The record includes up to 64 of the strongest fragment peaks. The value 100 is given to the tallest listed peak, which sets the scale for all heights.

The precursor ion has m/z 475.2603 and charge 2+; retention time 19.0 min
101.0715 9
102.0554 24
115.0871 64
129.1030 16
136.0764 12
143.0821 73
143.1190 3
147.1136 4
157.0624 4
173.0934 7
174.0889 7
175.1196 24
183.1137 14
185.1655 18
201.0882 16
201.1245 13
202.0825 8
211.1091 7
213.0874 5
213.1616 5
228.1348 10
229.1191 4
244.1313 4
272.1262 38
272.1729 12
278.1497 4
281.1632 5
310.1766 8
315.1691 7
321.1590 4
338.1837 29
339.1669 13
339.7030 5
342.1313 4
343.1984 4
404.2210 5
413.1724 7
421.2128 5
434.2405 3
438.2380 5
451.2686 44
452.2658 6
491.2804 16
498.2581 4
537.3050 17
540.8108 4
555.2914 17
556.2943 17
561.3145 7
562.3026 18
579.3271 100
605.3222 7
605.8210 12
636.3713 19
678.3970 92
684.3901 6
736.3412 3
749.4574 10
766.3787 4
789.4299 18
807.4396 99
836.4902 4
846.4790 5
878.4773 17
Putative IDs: {"AAEVQLYR": "99%"}
Molecular formula: C42H68N12O13
Calculated mass: 948.5029 Da
Precursor mass error: +3.3 ppm
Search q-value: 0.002
From protein: Transcriptional pleiotropic regulator of transition state genes (SAMN02745219_02111, A0A1M6HUV3)
Cleavage: one end was not made by the enzyme
Order taken from the database: none
Identified fragments:
ion	m/z
y4	579.3271
y6	807.4396
y5	678.3970
b2	143.0821
a2	115.0871
y3	451.2686
b3	272.1262
y2	338.1837
E immonium	102.0554
y1	175.1196
y6-H2O	789.4299
y4-NH3	562.3026
y7	878.4773
internal-AE	201.0882
internal-EV-CO	201.1245
Y immonium	136.0764
internal-VQ	228.1348
Q immonium	101.0715
internal-AE-CO	173.0934
internal-EV-H2O	211.1091
y4-H2O	561.3145
y6++	404.2210
y5++	339.7030
y2-NH3	321.1590
internal-EV	229.1191
a3	244.1313
y3-NH3	434.2405

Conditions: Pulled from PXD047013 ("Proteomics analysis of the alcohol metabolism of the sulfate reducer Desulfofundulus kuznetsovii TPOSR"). The specimen is from Desulfofundulus sp. TPOSR. Conditions of this sample: strain: TPOSR (DSM 110707); genome: GCF_011393055.1; material: cells; treatment: lactate (20 mM) as electron donor; time: mid-exponential phase. Protease used: trypsin. Setup: Orbitrap Exploris 480, HCD.